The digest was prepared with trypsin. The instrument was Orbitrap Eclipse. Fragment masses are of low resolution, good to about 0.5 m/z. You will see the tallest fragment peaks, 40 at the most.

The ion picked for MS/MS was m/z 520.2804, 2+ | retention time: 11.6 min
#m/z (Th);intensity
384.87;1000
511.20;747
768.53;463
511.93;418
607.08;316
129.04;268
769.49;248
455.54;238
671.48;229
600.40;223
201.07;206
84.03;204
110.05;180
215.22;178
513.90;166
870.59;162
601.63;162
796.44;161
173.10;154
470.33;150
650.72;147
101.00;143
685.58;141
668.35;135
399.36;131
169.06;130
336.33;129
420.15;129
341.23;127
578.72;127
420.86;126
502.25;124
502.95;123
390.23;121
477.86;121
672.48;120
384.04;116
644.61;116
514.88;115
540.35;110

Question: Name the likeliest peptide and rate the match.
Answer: EAAPAAEKPR
How sure: very strong, 99%

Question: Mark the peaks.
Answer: a2 (173.10), b2 (201.07), y6++ (336.33), a4 (341.23), y7++ or b8++ (384.87), y5 (600.40), y6 (671.48), y6 iso1 (672.48), y7 (768.53), y7 iso1 (769.49)

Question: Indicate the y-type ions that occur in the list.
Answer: y5, y6 and y7.